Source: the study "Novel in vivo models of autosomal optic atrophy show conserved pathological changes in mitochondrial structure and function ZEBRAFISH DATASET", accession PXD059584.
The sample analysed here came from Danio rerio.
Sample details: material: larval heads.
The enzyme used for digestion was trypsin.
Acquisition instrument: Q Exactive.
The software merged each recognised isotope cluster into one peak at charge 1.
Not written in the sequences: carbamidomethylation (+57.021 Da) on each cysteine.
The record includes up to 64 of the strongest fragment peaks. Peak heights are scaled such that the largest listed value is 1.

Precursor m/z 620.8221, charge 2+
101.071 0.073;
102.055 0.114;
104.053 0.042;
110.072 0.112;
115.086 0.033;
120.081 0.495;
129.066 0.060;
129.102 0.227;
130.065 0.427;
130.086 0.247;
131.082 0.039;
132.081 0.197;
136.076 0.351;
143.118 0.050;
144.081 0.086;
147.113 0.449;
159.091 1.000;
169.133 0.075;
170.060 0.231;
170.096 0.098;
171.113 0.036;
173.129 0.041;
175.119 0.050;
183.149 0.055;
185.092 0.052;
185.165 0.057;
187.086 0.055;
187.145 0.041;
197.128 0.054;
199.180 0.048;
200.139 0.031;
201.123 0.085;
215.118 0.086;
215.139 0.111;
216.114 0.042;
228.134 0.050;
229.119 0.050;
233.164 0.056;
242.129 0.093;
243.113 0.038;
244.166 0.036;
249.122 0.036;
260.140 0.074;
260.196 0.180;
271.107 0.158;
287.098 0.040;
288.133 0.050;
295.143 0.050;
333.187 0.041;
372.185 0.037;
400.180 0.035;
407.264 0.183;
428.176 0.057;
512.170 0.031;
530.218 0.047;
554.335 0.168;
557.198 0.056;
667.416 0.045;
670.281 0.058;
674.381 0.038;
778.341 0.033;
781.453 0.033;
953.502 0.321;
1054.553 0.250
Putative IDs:
  WTGDNLFFIK, 0.99
Calculated monoisotopic mass: 1239.6288 Da
Precursor mass error: +0.7 ppm
Matched intensity: 53%
Backbone bonds with an ion: 8 of 9
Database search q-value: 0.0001
Observed mass: 1239.630 Da
Order taken from the database: G3-D4
Labelled peaks: immonium F at 120.081, y1-H2O at 129.102, y1-NH3 at 130.086, y1 at 147.113, immonium W at 159.091, NL-CO internal at 200.139, NL internal at 228.134, a2 at 260.140, y2 at 260.196, GDN internal at 287.098, b2 at 288.133, FF internal at 295.143, GDNL internal at 400.180, y3 at 407.264, y4 at 554.335, b5-NH3 at 557.198, y5 at 667.416, b6-NH3 at 670.281, y6 at 781.453, y8 at 953.502, y9 at 1054.553